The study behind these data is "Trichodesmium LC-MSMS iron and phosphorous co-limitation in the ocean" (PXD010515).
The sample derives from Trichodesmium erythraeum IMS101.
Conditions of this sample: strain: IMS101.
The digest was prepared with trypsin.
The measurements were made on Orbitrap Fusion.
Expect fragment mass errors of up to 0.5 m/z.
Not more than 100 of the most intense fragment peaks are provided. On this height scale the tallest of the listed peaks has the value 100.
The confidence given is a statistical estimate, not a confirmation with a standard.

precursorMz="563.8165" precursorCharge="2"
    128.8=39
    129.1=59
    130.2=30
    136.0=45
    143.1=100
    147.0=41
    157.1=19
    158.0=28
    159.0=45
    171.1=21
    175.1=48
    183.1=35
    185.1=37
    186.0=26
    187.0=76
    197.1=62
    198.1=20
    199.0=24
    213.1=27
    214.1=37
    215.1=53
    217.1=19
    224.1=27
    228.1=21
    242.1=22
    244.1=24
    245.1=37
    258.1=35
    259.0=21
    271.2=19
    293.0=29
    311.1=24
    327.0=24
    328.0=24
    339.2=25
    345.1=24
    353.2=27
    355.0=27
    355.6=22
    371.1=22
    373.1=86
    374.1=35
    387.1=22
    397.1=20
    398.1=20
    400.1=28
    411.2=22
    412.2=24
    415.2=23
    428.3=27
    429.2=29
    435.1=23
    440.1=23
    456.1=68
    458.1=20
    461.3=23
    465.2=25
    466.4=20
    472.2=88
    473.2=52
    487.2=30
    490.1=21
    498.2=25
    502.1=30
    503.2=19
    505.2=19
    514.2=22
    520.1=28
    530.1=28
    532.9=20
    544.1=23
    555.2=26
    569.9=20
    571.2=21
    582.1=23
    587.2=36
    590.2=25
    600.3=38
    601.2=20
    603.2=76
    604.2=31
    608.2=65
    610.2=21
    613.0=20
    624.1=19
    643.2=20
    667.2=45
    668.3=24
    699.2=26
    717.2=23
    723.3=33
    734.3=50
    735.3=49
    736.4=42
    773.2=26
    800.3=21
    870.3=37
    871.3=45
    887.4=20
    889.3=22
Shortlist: {"QIWVNIPEK": "confident"}
Elemental formula: C53H83N13O14
Calculated mass: 1125.6182 Da
Precursor error: +0.2 ppm
Explained intensity: 15%
Bonds covered: 5 of 8
Source protein: Bestrophin, RFP-TM, chloride channel (Tery_1301, Q116E5)
Protein's organism: Trichodesmium erythraeum
Measured neutral mass: 1125.618 Da
Stretches of unproven order: Q1-I2, N5-I6, P7-E8
Ions assigned:
147.0 → y(1)
373.1 → y(3)
600.3 → y(5)
699.2 → y(6)
242.1 → b(2)
428.3 → b(3)
129.1 → y(1)-H2O
224.1 → b(2)-H2O
411.2 → b(3)-NH3
214.1 → a(2)
400.1 → a(3)
159.0 → immonium W
601.2 → y(5) M+1